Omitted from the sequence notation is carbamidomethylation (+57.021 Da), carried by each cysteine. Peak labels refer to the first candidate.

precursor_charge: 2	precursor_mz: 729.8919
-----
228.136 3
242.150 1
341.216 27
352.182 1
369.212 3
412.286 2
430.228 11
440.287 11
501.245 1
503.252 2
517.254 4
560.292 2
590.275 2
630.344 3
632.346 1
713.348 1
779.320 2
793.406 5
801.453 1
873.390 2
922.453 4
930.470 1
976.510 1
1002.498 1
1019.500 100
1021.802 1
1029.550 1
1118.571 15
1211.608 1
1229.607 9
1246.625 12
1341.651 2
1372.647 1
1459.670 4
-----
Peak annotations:
1019.500,y9
341.216,b3
1118.571,y10
1246.625,y11
430.228,y4
440.287,b4
1229.607,y11-NH3
793.406,y7
517.254,y5
922.453,y8
630.344,y6
503.252,int(PEYL)
242.150,int(IQ)
1029.550,b9
501.245,y9-H2O^2+
Proposed peptides:
* VIQVPEYLSPGEK [0.99]
Mods: none; Theoretical neutral mass: 1457.7766 Da; Precursor mass error: -5.0 ppm; Bond coverage: 8 of 12; Observed mass: 1457.769 Da; Cleavage: one end was not made by the enzyme; Order not shown by the fragments: V1-I2, P10-K13

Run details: Digestion: trypsin. The instrument used was timsTOF Pro.